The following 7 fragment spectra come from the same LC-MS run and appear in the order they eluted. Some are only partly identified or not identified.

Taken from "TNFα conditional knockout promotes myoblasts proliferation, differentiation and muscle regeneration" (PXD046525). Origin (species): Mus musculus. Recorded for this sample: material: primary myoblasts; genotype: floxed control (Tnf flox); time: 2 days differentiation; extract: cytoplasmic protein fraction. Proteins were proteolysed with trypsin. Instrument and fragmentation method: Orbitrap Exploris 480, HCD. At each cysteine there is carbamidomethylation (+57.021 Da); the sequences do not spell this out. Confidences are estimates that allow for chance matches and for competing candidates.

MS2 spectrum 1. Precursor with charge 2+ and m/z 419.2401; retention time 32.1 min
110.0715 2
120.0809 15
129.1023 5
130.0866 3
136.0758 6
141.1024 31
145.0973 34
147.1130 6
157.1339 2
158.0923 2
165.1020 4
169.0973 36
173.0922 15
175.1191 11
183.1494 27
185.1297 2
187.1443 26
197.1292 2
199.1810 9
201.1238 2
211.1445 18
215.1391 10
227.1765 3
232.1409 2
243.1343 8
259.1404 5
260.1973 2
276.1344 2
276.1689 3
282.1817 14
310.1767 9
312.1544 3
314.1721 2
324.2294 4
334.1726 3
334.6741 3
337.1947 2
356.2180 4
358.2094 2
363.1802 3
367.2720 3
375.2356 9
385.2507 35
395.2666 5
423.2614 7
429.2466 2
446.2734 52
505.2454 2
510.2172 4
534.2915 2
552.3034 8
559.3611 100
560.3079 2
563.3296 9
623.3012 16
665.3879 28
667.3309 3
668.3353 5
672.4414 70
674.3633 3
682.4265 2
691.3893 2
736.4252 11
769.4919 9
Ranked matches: {"ATIEYIK": "favoured, 80%"}
Interpreted peaks:
110.0715 2 n/a
120.0809 15 n/a
129.1023 5 y1-H2O
130.0866 3 y1-NH3
136.0758 6 Imm-Y
141.1024 31 n/a
145.0973 34 a2
147.1130 6 y1
157.1339 2 n/a
158.0923 2 n/a
165.1020 4 n/a
169.0973 36 n/a
173.0922 15 b2
175.1191 11 n/a
183.1494 27 n/a
185.1297 2 n/a
187.1443 26 n/a
197.1292 2 n/a
199.1810 9 n/a
201.1238 2 n/a
211.1445 18 n/a
215.1391 10 n/a
227.1765 3 n/a
232.1409 2 n/a
243.1343 8 n/a
259.1404 5 n/a
260.1973 2 y2
276.1344 2 n/a
276.1689 3 n/a
282.1817 14 n/a
310.1767 9 n/a
312.1544 3 n/a
314.1721 2 n/a
324.2294 4 n/a
334.1726 3 n/a
334.6741 3 n/a
337.1947 2 n/a
356.2180 4 n/a
358.2094 2 n/a
363.1802 3 n/a
367.2720 3 n/a
375.2356 9 n/a
385.2507 35 n/a
395.2666 5 n/a
423.2614 7 y3
429.2466 2 n/a
446.2734 52 n/a
505.2454 2 n/a
510.2172 4 n/a
534.2915 2 y4-H2O
552.3034 8 y4
559.3611 100 n/a
560.3079 2 n/a
563.3296 9 n/a
623.3012 16 n/a
665.3879 28 y5
667.3309 3 n/a
668.3353 5 n/a
672.4414 70 n/a
674.3633 3 n/a
682.4265 2 n/a
691.3893 2 n/a
736.4252 11 n/a
769.4919 9 n/a

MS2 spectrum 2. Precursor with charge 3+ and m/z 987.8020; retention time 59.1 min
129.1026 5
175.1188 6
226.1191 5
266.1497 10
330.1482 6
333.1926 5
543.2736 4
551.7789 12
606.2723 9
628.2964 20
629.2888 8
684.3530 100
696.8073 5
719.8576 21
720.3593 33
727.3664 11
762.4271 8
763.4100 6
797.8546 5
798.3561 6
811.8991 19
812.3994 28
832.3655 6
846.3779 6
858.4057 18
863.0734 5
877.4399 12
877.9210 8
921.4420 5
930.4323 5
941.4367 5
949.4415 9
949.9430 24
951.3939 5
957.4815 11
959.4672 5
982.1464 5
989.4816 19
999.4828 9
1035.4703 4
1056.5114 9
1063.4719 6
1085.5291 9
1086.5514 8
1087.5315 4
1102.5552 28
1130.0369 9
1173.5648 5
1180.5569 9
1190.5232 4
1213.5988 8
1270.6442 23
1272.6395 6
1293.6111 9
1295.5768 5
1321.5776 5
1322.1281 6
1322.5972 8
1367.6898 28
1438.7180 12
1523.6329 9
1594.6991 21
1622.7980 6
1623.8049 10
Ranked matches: {"MPTFESEETKDVEAPPAPQN(+0.98)SQLTWK": "favoured, 80%", "MPTFESEETKDVEAPPAPQNSQ(+0.98)LTWK": "outside chance, 5%"}
Protein: Striatin-3 (Strn3, Q9ERG2)
Interpreted peaks, assuming the first:
129.1026 5 y1-H2O
175.1188 6 n/a
226.1191 5 int. PQ
266.1497 10 int. APP
330.1482 6 b3
333.1926 5 y2
543.2736 4 y9-NH3^2
551.7789 12 y9^2
606.2723 9 n/a
628.2964 20 n/a
629.2888 8 n/a
684.3530 100 y12^2
696.8073 5 n/a
719.8576 21 y13^2
720.3593 33 y13^2 13C
727.3664 11 n/a
762.4271 8 y6
763.4100 6 n/a
797.8546 5 b14^2
798.3561 6 b14^2 13C
811.8991 19 n/a
812.3994 28 n/a
832.3655 6 n/a
846.3779 6 b15^2
858.4057 18 n/a
863.0734 5 n/a
877.4399 12 y7
877.9210 8 n/a
921.4420 5 n/a
930.4323 5 b17^2
941.4367 5 n/a
949.4415 9 n/a
949.9430 24 n/a
951.3939 5 b8
957.4815 11 n/a
959.4672 5 n/a
982.1464 5 n/a
989.4816 19 n/a
999.4828 9 n/a
1035.4703 4 n/a
1056.5114 9 n/a
1063.4719 6 n/a
1085.5291 9 y9-NH3
1086.5514 8 n/a
1087.5315 4 n/a
1102.5552 28 y9
1130.0369 9 n/a
1173.5648 5 n/a
1180.5569 9 n/a
1190.5232 4 n/a
1213.5988 8 n/a
1270.6442 23 y11
1272.6395 6 n/a
1293.6111 9 n/a
1295.5768 5 n/a
1321.5776 5 n/a
1322.1281 6 n/a
1322.5972 8 n/a
1367.6898 28 y12
1438.7180 12 y13
1523.6329 9 b13
1594.6991 21 b14
1622.7980 6 n/a
1623.8049 10 n/a

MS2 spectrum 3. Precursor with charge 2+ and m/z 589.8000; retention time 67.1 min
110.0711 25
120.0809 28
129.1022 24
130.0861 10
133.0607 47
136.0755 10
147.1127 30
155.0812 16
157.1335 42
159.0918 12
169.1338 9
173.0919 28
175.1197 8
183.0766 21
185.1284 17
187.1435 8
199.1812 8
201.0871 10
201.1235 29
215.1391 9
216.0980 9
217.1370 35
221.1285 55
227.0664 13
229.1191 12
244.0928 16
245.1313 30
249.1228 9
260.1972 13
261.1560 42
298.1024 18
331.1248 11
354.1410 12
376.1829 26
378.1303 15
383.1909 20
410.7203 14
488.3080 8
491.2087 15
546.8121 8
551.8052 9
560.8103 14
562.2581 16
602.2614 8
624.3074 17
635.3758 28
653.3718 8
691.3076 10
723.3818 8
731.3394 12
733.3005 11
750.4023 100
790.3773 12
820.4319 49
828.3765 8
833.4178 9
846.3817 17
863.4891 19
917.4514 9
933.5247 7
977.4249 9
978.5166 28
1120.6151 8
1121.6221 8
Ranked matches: {"EADIDFDIIK": "secure, 99%"}
Precursor mass error: -1.0 ppm | Protein: Filamin-C (Flnc, Q8VHX6)
Interpreted peaks:
110.0711 25 n/a
120.0809 28 Imm-F
129.1022 24 y1-H2O
130.0861 10 y1-NH3
133.0607 47 n/a
136.0755 10 n/a
147.1127 30 y1
155.0812 16 n/a
157.1335 42 n/a
159.0918 12 n/a
169.1338 9 n/a
173.0919 28 a2
175.1197 8 n/a
183.0766 21 b2-H2O
185.1284 17 n/a
187.1435 8 n/a
199.1812 8 n/a
201.0871 10 b2
201.1235 29 n/a
215.1391 9 n/a
216.0980 9 n/a
217.1370 35 n/a
221.1285 55 n/a
227.0664 13 n/a
229.1191 12 n/a
244.0928 16 n/a
245.1313 30 n/a
249.1228 9 n/a
260.1972 13 y2
261.1560 42 n/a
298.1024 18 b3-H2O
331.1248 11 n/a
354.1410 12 n/a
376.1829 26 n/a
378.1303 15 int. DFD
383.1909 20 n/a
410.7203 14 n/a
488.3080 8 y4
491.2087 15 n/a
546.8121 8 n/a
551.8052 9 n/a
560.8103 14 n/a
562.2581 16 n/a
602.2614 8 n/a
624.3074 17 n/a
635.3758 28 y5
653.3718 8 n/a
691.3076 10 n/a
723.3818 8 n/a
731.3394 12 n/a
733.3005 11 n/a
750.4023 100 y6
790.3773 12 n/a
820.4319 49 n/a
828.3765 8 n/a
833.4178 9 n/a
846.3817 17 n/a
863.4891 19 y7
917.4514 9 n/a
933.5247 7 n/a
977.4249 9 n/a
978.5166 28 y8
1120.6151 8 n/a
1121.6221 8 n/a

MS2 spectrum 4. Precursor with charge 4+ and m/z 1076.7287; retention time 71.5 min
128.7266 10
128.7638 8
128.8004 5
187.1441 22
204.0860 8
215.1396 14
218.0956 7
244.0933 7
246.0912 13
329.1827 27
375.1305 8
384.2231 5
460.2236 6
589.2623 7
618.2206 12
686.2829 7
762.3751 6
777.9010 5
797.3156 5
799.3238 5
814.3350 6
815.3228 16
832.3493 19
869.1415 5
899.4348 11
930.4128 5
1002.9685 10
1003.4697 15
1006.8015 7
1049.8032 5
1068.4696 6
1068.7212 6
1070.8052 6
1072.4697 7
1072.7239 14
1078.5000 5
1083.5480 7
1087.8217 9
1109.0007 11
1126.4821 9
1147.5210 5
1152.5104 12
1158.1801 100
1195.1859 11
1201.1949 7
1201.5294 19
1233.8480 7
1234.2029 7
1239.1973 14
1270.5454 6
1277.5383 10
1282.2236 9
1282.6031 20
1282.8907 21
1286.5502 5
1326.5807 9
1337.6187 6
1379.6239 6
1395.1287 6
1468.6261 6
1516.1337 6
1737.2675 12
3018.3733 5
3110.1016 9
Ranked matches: {"TLNMENEPDNEEVDEATRPN(+0.98)GDYDTELQALHEMVQQK": "probable, 85%"}
Precursor mass error: +1.2 ppm | Protein: Phosphoinositide 3-kinase regulatory subunit 4 (Pik3r4, Q8VD65)
Interpreted peaks:
128.7266 10 n/a
128.7638 8 n/a
128.8004 5 n/a
187.1441 22 a2
204.0860 8 n/a
215.1396 14 b2
218.0956 7 int. NM-CO
244.0933 7 int. EN
246.0912 13 int. NM
329.1827 27 b3
375.1305 8 int. NME
384.2231 5 n/a
460.2236 6 b4
589.2623 7 b5
618.2206 12 n/a
686.2829 7 b6-NH3
762.3751 6 y6
777.9010 5 y13^2
797.3156 5 n/a
799.3238 5 n/a
814.3350 6 b7-H2O
815.3228 16 b7-NH3
832.3493 19 b7
869.1415 5 n/a
899.4348 11 y7
930.4128 5 y24^3
1002.9685 10 y17^2
1003.4697 15 y17^2 13C
1006.8015 7 n/a
1049.8032 5 n/a
1068.4696 6 n/a
1068.7212 6 n/a
1070.8052 6 n/a
1072.4697 7 precursor-NH3^4
1072.7239 14 precursor-NH3^4 13C
1078.5000 5 n/a
1083.5480 7 y9
1087.8217 9 n/a
1109.0007 11 y19^2
1126.4821 9 n/a
1147.5210 5 n/a
1152.5104 12 n/a
1158.1801 100 y30^3
1195.1859 11 n/a
1201.1949 7 y31^3
1201.5294 19 y31^3 13C
1233.8480 7 n/a
1234.2029 7 n/a
1239.1973 14 y32^3
1270.5454 6 n/a
1277.5383 10 n/a
1282.2236 9 y33^3
1282.6031 20 n/a
1282.8907 21 n/a
1286.5502 5 n/a
1326.5807 9 n/a
1337.6187 6 y23^2
1379.6239 6 n/a
1395.1287 6 y24^2
1468.6261 6 n/a
1516.1337 6 n/a
1737.2675 12 n/a
3018.3733 5 n/a
3110.1016 9 n/a

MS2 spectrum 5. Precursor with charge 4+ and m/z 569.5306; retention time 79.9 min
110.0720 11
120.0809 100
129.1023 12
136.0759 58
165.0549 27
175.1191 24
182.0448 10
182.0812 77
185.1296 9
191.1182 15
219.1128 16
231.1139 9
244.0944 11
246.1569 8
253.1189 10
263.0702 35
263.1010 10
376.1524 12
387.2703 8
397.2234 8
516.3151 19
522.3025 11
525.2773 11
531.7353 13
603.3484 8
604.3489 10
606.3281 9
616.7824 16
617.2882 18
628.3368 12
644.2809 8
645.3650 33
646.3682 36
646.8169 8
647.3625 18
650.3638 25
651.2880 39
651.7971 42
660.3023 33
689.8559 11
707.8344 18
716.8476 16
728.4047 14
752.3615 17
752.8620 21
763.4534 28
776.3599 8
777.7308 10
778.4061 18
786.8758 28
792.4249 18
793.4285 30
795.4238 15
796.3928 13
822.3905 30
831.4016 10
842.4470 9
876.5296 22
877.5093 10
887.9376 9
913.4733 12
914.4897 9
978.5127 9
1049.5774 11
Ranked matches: {"MTHHHPTGYLGSLASALFTAY": "secure, 99%"}
Precursor mass error: +1.8 ppm | Protein: ADP-ribosylhydrolase ARH1 (Adprh, P54923)
Interpreted peaks:
110.0720 11 Imm-H
120.0809 100 Imm-F
129.1023 12 n/a
136.0759 58 Imm-Y
165.0549 27 n/a
175.1191 24 n/a
182.0448 10 n/a
182.0812 77 y1
185.1296 9 n/a
191.1182 15 n/a
219.1128 16 n/a
231.1139 9 n/a
244.0944 11 n/a
246.1569 8 n/a
253.1189 10 y2
263.0702 35 n/a
263.1010 10 n/a
376.1524 12 n/a
387.2703 8 n/a
397.2234 8 n/a
516.3151 19 n/a
522.3025 11 n/a
525.2773 11 n/a
531.7353 13 b9^2
603.3484 8 n/a
604.3489 10 n/a
606.3281 9 n/a
616.7824 16 b11^2
617.2882 18 b11^2 13C
628.3368 12 n/a
644.2809 8 b5
645.3650 33 n/a
646.3682 36 n/a
646.8169 8 n/a
647.3625 18 n/a
650.3638 25 n/a
651.2880 39 b12-H2O^2
651.7971 42 n/a
660.3023 33 b12^2
689.8559 11 n/a
707.8344 18 b13-H2O^2
716.8476 16 b13^2
728.4047 14 n/a
752.3615 17 b14^2
752.8620 21 b14^2 13C
763.4534 28 n/a
776.3599 8 n/a
777.7308 10 n/a
778.4061 18 n/a
786.8758 28 b15-H2O^2
792.4249 18 n/a
793.4285 30 n/a
795.4238 15 n/a
796.3928 13 n/a
822.3905 30 b16-H2O^2
831.4016 10 b16^2
842.4470 9 n/a
876.5296 22 n/a
877.5093 10 n/a
887.9376 9 b17^2
913.4733 12 n/a
914.4897 9 n/a
978.5127 9 n/a
1049.5774 11 n/a

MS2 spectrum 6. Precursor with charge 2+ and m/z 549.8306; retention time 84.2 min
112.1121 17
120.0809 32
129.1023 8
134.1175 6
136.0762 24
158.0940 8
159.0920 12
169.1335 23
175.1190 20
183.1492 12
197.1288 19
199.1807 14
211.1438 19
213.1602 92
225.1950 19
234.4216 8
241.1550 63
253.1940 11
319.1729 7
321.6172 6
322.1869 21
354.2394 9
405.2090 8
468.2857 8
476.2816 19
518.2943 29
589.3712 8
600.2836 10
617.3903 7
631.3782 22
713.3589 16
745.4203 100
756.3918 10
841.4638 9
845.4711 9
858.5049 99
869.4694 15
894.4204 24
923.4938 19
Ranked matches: {"(+26.02)-TLINILTER": "favoured, 80%"}
Interpreted peaks:
112.1121 17 n/a
120.0809 32 n/a
129.1023 8 n/a
134.1175 6 n/a
136.0762 24 n/a
158.0940 8 y1-NH3
159.0920 12 n/a
169.1335 23 n/a
175.1190 20 y1
183.1492 12 n/a
197.1288 19 n/a
199.1807 14 n/a
211.1438 19 n/a
213.1602 92 a2
225.1950 19 n/a
234.4216 8 n/a
241.1550 63 b2
253.1940 11 n/a
319.1729 7 n/a
321.6172 6 n/a
322.1869 21 n/a
354.2394 9 b3
405.2090 8 y3
468.2857 8 b4
476.2816 19 n/a
518.2943 29 y4
589.3712 8 n/a
600.2836 10 n/a
617.3903 7 n/a
631.3782 22 y5
713.3589 16 n/a
745.4203 100 y6
756.3918 10 n/a
841.4638 9 n/a
845.4711 9 n/a
858.5049 99 y7
869.4694 15 n/a
894.4204 24 n/a
923.4938 19 n/a

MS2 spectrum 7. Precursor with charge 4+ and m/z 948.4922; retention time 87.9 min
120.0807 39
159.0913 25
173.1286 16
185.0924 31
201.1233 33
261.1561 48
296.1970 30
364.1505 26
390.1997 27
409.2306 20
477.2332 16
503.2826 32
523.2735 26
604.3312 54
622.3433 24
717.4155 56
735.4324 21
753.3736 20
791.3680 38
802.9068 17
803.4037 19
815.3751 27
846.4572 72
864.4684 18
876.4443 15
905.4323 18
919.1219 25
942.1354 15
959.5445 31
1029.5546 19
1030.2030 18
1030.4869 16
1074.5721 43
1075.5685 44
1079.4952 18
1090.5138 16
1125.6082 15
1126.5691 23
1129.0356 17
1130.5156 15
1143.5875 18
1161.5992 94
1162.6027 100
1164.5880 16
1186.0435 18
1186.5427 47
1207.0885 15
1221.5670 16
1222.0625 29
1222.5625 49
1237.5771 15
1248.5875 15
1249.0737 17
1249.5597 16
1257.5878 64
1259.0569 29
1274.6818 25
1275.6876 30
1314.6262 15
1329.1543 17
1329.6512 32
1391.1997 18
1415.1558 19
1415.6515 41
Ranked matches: {"SEFILDPPKPKPPAWFNGILTWEDFELVNPHR via the M+1 peak": "uncertain, 50%", "SEFILDPPKPKPPAWFN(+0.98)GILTWEDFELVNPHR": "outside chance, 30%"}
Interpreted peaks, assuming the first:
120.0807 39 Imm-F
159.0913 25 Imm-W
173.1286 16 n/a
185.0924 31 n/a
201.1233 33 n/a
261.1561 48 n/a
296.1970 30 n/a
364.1505 26 b3
390.1997 27 n/a
409.2306 20 y3
477.2332 16 b4
503.2826 32 n/a
523.2735 26 y4
604.3312 54 n/a
622.3433 24 y5
717.4155 56 n/a
735.4324 21 y6
753.3736 20 n/a
791.3680 38 n/a
802.9068 17 n/a
803.4037 19 n/a
815.3751 27 n/a
846.4572 72 y7-H2O
864.4684 18 y7
876.4443 15 y14-NH3^2
905.4323 18 n/a
919.1219 25 n/a
942.1354 15 n/a
959.5445 31 n/a
1029.5546 19 n/a
1030.2030 18 n/a
1030.4869 16 n/a
1074.5721 43 n/a
1075.5685 44 n/a
1079.4952 18 n/a
1090.5138 16 n/a
1125.6082 15 n/a
1126.5691 23 y9
1129.0356 17 n/a
1130.5156 15 n/a
1143.5875 18 n/a
1161.5992 94 n/a
1162.6027 100 n/a
1164.5880 16 n/a
1186.0435 18 n/a
1186.5427 47 n/a
1207.0885 15 n/a
1221.5670 16 n/a
1222.0625 29 n/a
1222.5625 49 n/a
1237.5771 15 n/a
1248.5875 15 n/a
1249.0737 17 n/a
1249.5597 16 n/a
1257.5878 64 n/a
1259.0569 29 n/a
1274.6818 25 n/a
1275.6876 30 n/a
1314.6262 15 n/a
1329.1543 17 n/a
1329.6512 32 n/a
1391.1997 18 n/a
1415.1558 19 n/a
1415.6515 41 n/a